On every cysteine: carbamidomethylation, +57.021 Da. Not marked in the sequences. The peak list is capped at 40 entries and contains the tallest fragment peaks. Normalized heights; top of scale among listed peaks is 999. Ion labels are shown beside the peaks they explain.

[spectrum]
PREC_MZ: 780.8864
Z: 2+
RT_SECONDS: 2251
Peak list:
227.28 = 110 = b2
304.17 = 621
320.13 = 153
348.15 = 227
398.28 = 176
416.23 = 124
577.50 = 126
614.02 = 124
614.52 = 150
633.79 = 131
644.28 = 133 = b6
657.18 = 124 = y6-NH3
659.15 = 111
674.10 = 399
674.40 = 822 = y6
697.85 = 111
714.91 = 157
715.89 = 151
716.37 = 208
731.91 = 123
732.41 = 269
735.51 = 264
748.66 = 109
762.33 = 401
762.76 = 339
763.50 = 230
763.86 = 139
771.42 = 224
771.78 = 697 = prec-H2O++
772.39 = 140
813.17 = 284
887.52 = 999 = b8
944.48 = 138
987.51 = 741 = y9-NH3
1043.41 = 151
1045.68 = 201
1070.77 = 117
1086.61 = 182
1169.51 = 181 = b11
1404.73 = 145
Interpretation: LLACVSSRPGQCGR
Est. probability: 90%
Modified residues: only the fixed ones; Explained intensity: 37%; Bonds covered: 4 of 13; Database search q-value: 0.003; Protein's organism: Prymnesium parvum; Order not shown by the fragments: A3-S6, S7-R8, P9-Q11, C12-R14

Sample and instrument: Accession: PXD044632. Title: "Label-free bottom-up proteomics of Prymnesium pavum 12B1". Taxon: Prymnesium parvum. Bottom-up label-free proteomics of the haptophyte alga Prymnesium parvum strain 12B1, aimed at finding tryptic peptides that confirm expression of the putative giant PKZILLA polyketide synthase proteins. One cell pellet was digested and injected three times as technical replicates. Cleaved with trypsin. Fragmentation was carried out by CID, with Orbitrap Fusion as the instrument. Low-resolution MS/MS; allow 0.5 m/z on fragment masses.